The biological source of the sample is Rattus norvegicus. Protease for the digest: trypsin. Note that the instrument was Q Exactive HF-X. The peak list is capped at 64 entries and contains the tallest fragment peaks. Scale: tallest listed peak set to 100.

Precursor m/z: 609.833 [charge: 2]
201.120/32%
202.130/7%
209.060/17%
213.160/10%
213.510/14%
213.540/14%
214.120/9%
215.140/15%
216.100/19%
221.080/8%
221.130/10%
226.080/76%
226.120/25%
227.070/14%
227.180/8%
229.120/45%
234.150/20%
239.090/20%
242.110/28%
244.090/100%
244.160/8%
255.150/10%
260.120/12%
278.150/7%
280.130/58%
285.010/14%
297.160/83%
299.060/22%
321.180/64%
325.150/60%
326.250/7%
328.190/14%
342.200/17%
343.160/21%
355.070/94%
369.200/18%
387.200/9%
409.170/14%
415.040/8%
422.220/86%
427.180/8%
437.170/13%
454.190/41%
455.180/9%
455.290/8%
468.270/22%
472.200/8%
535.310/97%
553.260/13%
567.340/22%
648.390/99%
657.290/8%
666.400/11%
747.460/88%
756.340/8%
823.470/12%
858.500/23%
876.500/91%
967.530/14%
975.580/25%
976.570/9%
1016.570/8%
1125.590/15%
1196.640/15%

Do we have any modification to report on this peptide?
None.

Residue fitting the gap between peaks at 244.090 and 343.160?
A residue mass of 99.068, that of valine (V), matches the observed gap of 99.070.

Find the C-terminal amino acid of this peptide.
K (lysine).

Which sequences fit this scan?
#1 ENVEVILTSSK (99%)

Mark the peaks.
213.160 → int. VI
214.120 → int. NV
215.140 → int. LT
216.100 → a2
226.080 → b2-H2O
227.070 → b2-NH3
244.090 → b2
321.180 → y3
325.150 → b3-H2O
342.200 → int. EVI
343.160 → b3
422.220 → y4
454.190 → b4-H2O
455.180 → b4-NH3
472.200 → b4
535.310 → y5
553.260 → b5-H2O
648.390 → y6
747.460 → y7
858.500 → y8-H2O
876.500 → y8
975.580 → y9

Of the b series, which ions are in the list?
b2, b3 and b4.

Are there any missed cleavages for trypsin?
Missed sites: 0.

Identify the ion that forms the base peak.
Identity of m/z 244.090: b2 - the first 2 residues (EN), charge 1+.